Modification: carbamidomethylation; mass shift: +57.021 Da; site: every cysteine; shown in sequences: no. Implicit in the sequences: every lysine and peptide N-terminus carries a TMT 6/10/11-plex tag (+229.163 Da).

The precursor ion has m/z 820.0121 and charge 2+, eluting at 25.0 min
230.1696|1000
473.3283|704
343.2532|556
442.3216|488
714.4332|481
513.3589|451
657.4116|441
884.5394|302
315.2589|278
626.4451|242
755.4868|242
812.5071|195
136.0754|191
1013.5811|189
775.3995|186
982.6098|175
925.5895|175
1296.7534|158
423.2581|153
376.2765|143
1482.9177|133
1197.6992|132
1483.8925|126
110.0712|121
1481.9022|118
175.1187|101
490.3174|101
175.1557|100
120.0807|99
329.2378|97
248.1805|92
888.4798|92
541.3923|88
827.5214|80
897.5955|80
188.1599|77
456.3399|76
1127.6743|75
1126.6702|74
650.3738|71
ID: IVAIEGLGPSPK
Posterior probability: 99%
Modified residues: only the fixed ones | Chemical formula: C70[13C]8H133N15[15N]2O20 | Monoisotopic mass: 1638.0122 Da | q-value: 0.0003 | From protein: Hydrolase (D0Y83_02330, A0A222ERN0) | Order taken from the database: P9-S10
Matched peaks:
| m/z | ion |
|---|---|
| 230.1696 | whole tag |
| 315.2589 | a1+ |
| 343.2532 | b1+ |
| 376.2765 | y1+ |
| 442.3216 | b2+ |
| 473.3283 | y2+ |
| 513.3589 | b3+ |
| 626.4451 | b4+ |
| 657.4116 | y4+ |
| 714.4332 | y5+ |
| 755.4868 | b5+ |
| 812.5071 | b6+ |
| 827.5214 | y6+ |
| 884.5394 | y7+ |
| 897.5955 | a7+ |
| 925.5895 | b7+ |
| 982.6098 | b8+ |
| 1013.5811 | y8+ |
| 1126.6702 | y9+ |
| 1127.6743 | y9+ isotope |
| 1197.6992 | y10+ |

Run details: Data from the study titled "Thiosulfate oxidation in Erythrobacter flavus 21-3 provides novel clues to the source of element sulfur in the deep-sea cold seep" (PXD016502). Sample origin: Qipengyuania flava. The sample: strain: 21-3; genome: CP032228; material: cells; genotype: wild type; medium: 2216E marine broth in artificial seawater. The protease used was trypsin. The mass spectrometer used was Q Exactive Plus, with HCD as the fragmentation method.